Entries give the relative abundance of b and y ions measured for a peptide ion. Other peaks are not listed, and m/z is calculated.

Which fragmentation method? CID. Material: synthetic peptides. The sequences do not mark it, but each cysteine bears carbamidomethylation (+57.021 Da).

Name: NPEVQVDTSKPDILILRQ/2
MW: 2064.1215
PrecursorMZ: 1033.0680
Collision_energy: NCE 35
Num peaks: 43
303.178 1 y2
341.146 4 b3
416.262 4 y3
440.214 6 b4
529.346 6 y4
548.348 1 y9 2+
568.273 7 b5
591.864 1 y10 2+
598.301 1 b11 2+
642.388 13 y11 2+
642.430 13 y5
667.341 10 b6
699.901 1 y12 2+
712.357 1 b13 2+
749.435 1 y13 2+
755.514 39 y6
782.368 12 b7
813.465 5 y14 2+
825.441 1 b15 2+
862.999 30 y15 2+
870.541 3 y7
883.416 6 b8
927.520 29 y16 2+
960.033 19 b17 2+
967.594 100 y8
970.448 8 b9
976.047 32 y17 2+
1095.688 20 y9
1098.543 7 b10
1182.720 18 y10
1195.595 1 b11
1283.768 38 y11
1310.622 19 b12
1398.795 42 y12
1423.706 5 b13
1497.864 23 y13
1536.790 4 b14
1625.922 16 y14
1649.875 4 b15
1724.990 7 y15
1762.958 2 b16
1854.033 1 y16
1919.060 1 b17

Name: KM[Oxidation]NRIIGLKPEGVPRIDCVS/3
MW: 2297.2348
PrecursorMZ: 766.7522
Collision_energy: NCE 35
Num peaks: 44
273.644 4 b4 2+
330.187 1 b5 2+
365.149 5 y3
375.184 3 y6 2+
386.729 4 b6 2+
390.181 1 b3
415.239 3 b7 2+
471.781 5 b8 2+
473.245 2 y8 2+
480.176 5 y4
535.829 60 b9 2+
546.282 7 b4
566.277 7 y10 2+
584.355 14 b10 2+
593.260 5 y5
614.803 30 y11 2+
648.876 17 b11 2+
659.366 14 b5
677.387 15 b12 2+
678.851 18 y12 2+
726.921 44 b13 2+
735.393 16 y13 2+
749.361 100 y6
772.450 3 b6
820.445 1 y15 2+
829.471 7 b7
846.414 51 y7
853.498 8 b15 2+
876.987 7 y16 2+
910.040 5 b16 2+
942.555 34 b8
945.482 5 y8
955.038 6 y17 2+
967.554 21 b17 2+
1002.504 31 y9
1047.569 30 b18 2+
1070.650 37 b9
1085.577 20 y19 2+
1097.103 6 b19 2+
1131.546 8 y10
1167.703 1 b10
1228.599 54 y11
1296.746 1 b11
1356.694 2 y12

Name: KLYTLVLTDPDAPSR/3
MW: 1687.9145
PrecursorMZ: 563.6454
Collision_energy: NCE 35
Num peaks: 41
175.119 3 y1
180.106 1 y3 2+
203.128 1 b3 2+
242.186 1 b2
253.652 1 b4 2+
262.151 1 y2
310.194 1 b5 2+
321.664 67 y6 2+
359.204 16 y3
379.177 18 y7 2+
405.250 4 b3
416.271 13 b7 2+
429.701 17 y8 2+
430.241 20 y4
466.794 13 b8 2+
486.243 16 y9 2+
506.297 6 b4
524.308 35 b9 2+
535.777 8 y10 2+
545.268 15 y5
572.834 2 b10 2+
592.320 1 y11 2+
619.381 16 b5
630.348 3 b11 2+
642.321 100 y6
665.866 10 b12 2+
714.393 1 b13 2+
718.450 40 b6
724.375 1 y13 2+
757.348 20 y7
780.917 18 y14 2+
831.534 23 b7
858.395 11 y8
932.582 8 b8
971.479 2 y9
1047.609 25 b9
1070.548 1 y10
1144.661 1 b10
1259.688 1 b11
1284.679 1 y12
1330.725 1 b12

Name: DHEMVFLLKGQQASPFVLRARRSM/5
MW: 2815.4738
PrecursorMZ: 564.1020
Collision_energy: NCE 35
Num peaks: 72
197.099 1 y3 2+
207.448 2 y5 3+
237.090 2 y2
253.093 22 b2
257.092 1 b4 2+
275.150 1 y4 2+
297.176 2 y7 3+
310.668 2 y5 2+
330.199 2 y8 3+
379.222 1 y9 3+
380.160 3 b6 2+
382.136 11 b3
390.871 1 b10 3+
393.191 2 y3
411.573 55 y10 3+
433.557 4 b11 3+
436.702 6 b7 2+
440.584 17 y11 3+
445.261 3 y7 2+
464.263 10 y12 3+
476.243 25 b12 3+
494.795 12 y8 2+
506.949 28 y13 3+
513.176 23 b4
528.933 22 b14 3+
549.293 10 y4
549.635 6 y14 3+
557.292 35 b9 2+
561.284 1 b15 3+
568.329 7 y9 2+
568.642 7 y15 3+
585.802 5 b10 2+
610.307 10 b16 3+
611.341 60 y16 3+
612.245 53 b5
616.856 100 y10 2+
620.330 6 y5
643.329 26 b17 3+
649.035 76 y17 3+
649.832 53 b11 2+
660.372 59 y11 2+
681.024 15 b18 3+
686.730 65 y18 3+
695.890 32 y12 2+
713.861 19 b12 2+
733.058 4 b19 3+
735.753 77 y19 3+
749.380 13 b13 2+
756.737 3 b20 3+
759.313 50 b6
776.431 3 y6
792.896 2 b14 2+
812.456 6 y21 3+
823.949 2 y14 2+
841.422 3 b15 2+
852.460 11 y15 2+
855.470 4 y22 3+
860.804 1 b22 3+
872.397 21 b7
889.515 1 y7
889.815 1 b23 3+
916.507 3 y16 2+
964.490 1 b17 2+
985.481 19 b8
988.583 1 y8
1029.591 2 y18 2+
1099.083 1 b19 2+
1113.576 1 b9
1170.598 1 b10
1282.701 1 y22 2+
1298.656 1 b11
1426.715 1 b12

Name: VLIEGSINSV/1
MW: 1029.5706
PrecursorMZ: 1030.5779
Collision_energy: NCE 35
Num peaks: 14
319.161 2 y3
326.244 3 b3
432.245 3 y4
455.286 9 b4
512.308 10 b5
519.277 4 y5
576.299 22 y6
599.340 34 b6
705.341 52 y7
712.424 56 b7
818.425 47 y8
826.467 56 b8
913.499 100 b9
931.509 4 y9

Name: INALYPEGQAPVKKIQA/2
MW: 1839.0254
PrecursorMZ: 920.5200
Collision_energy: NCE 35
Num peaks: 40
299.171 11 b3
331.198 1 y3
412.255 5 b4
459.293 5 y4
491.806 1 y9 2+
520.317 1 y10 2+
575.319 10 b5
584.838 1 y11 2+
587.388 6 y5
633.364 11 y12 2+
672.372 2 b6
686.456 1 y6
691.377 1 b13 2+
714.896 19 y13 2+
755.425 2 b14 2+
771.438 4 y14 2+
783.509 18 y7
801.414 2 b7
806.956 17 y15 2+
811.967 39 b15 2+
854.546 9 y8
858.436 2 b8
863.978 5 y16 2+
875.996 29 b16 2+
982.604 1 y9
986.494 3 b9
1039.626 16 y10
1057.531 7 b10
1154.584 1 b11
1168.668 2 y11
1253.652 3 b12
1265.721 100 y12
1381.747 2 b13
1428.785 16 y13
1509.842 6 b14
1541.869 1 y14
1612.906 1 y15
1622.927 4 b15
1726.949 1 y16
1750.985 1 b16

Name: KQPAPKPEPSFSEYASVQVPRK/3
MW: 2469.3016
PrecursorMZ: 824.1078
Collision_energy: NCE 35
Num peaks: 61
250.171 1 y4 2+
257.161 1 b2
303.214 1 y2
314.200 1 y5 2+
325.703 1 b6 2+
354.214 1 b3
363.735 1 y6 2+
374.229 1 b7 2+
400.267 7 y3
407.251 1 y7 2+
425.251 2 b4
442.769 1 y8 2+
487.277 1 b9 2+
499.335 6 y4
522.303 1 b5
524.301 1 y9 2+
604.327 1 b11 2+
627.394 11 y5
632.338 1 y11 2+
647.843 1 b12 2+
650.398 1 b6
705.872 1 y12 2+
712.364 4 b13 2+
726.462 5 y6
747.451 1 b7
749.388 1 y13 2+
793.896 6 b14 2+
797.915 8 y14 2+
813.494 12 y7
829.415 1 b15 2+
862.436 1 y15 2+
872.931 4 b16 2+
876.494 2 b8
884.531 8 y8
910.963 11 y16 2+
922.465 7 b17 2+
973.547 1 b9
975.010 1 y17 2+
986.494 7 b18 2+
1023.536 21 y18 2+
1036.028 14 b19 2+
1047.595 5 y9
1059.055 3 y19 2+
1084.555 1 b20 2+
1107.581 100 y20 2+
1162.605 4 b21 2+
1171.611 2 y21 2+
1176.637 2 y10
1207.647 1 b11
1263.669 1 y11
1294.679 1 b12
1410.738 1 y12
1423.722 1 b13
1497.770 1 y13
1586.785 1 b14
1594.822 1 y14
1657.822 1 b15
1723.865 1 y15
1744.854 1 b16
1820.918 1 y16
1843.922 1 b17

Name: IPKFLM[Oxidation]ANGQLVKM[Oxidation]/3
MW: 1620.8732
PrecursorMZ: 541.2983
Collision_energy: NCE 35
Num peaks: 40
166.053 16 y1
170.123 1 b3 2+
197.112 2 y3 2+
211.144 4 b2
253.654 3 y4 2+
294.148 34 y2
300.199 3 b5 2+
317.683 6 y5 2+
339.239 6 b3
346.194 6 y6 2+
373.717 7 b6 2+
393.217 32 y3
403.215 7 y7 2+
409.236 13 b7 2+
438.734 10 y8 2+
466.257 41 b8 2+
486.307 17 b4
494.768 10 b9 2+
506.301 48 y4
558.797 10 b10 2+
599.392 13 b5
615.339 14 b11 2+
634.359 13 y5
642.328 11 y11 2+
664.873 13 b12 2+
691.381 27 y6
706.375 20 y12 2+
728.921 27 b13 2+
746.427 69 b6
754.902 100 y13 2+
805.424 9 y7
817.464 7 b7
876.461 11 y8
931.507 20 b8
988.528 1 b9
1023.496 1 y9
1116.587 1 b10
1229.671 1 b11
1283.649 1 y11
1328.740 2 b12

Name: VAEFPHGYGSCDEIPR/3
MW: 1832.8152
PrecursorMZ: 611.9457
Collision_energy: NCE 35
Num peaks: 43
171.113 1 b2
175.119 1 y1
193.132 1 y3 2+
257.653 1 y4 2+
272.172 4 y2
300.155 2 b3
315.166 1 y5 2+
341.171 1 b6 2+
385.256 3 y3
395.182 3 y6 2+
438.698 2 y7 2+
447.224 3 b4
451.214 1 b8 2+
467.208 2 y8 2+
514.298 5 y4
523.241 2 b10 2+
548.740 2 y9 2+
577.251 5 y10 2+
603.256 16 b11 2+
629.325 6 y5
645.780 6 y11 2+
660.769 2 b12 2+
681.336 1 b6
694.307 18 y12 2+
725.291 4 b13 2+
738.357 1 b7
767.841 24 y13 2+
781.833 3 b14 2+
789.356 2 y6
830.359 2 b15 2+
832.362 100 y14 2+
867.881 36 y15 2+
876.388 1 y7
901.420 1 b8
933.409 1 y8
958.442 1 b9
1045.474 1 b10
1096.473 1 y9
1153.494 1 y10
1205.504 1 b11
1290.553 1 y11
1449.574 1 b13
1562.658 1 b14

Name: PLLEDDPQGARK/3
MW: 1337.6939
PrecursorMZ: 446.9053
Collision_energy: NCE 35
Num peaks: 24
147.113 1 y1
211.144 6 b2
216.140 1 y4 2+
280.169 1 y5 2+
303.214 1 y2
324.228 2 b3
328.696 100 y6 2+
374.251 1 y3
386.209 9 y7 2+
431.272 9 y4
453.271 1 b4
508.244 8 y9 2+
559.331 2 y5
564.786 65 y10 2+
568.298 5 b5
596.801 1 b11 2+
621.328 16 y11 2+
656.384 4 y6
683.325 34 b6
771.411 1 y7
780.377 1 b7
886.438 1 y8
908.436 1 b8
1015.480 1 y9

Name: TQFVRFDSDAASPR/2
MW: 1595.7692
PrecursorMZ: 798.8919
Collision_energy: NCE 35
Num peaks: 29
230.114 1 b2
272.172 5 y2
359.204 3 y3
377.182 2 b3
430.241 1 y4
476.250 2 b4
483.220 8 y9 2+
501.278 93 y5
548.757 2 b9 2+
561.270 3 y10 2+
584.275 1 b10 2+
610.805 3 y11 2+
616.305 3 y6
619.794 1 b11 2+
632.352 8 b5
663.310 2 b12 2+
684.339 8 y12 2+
703.337 57 y7
748.368 3 y13 2+
779.420 2 b6
818.364 4 y8
894.447 58 b7
965.432 13 y9
981.479 2 b8
1096.506 100 b9
1167.543 3 b10
1238.580 6 b11
1325.612 11 b12
1422.665 4 b13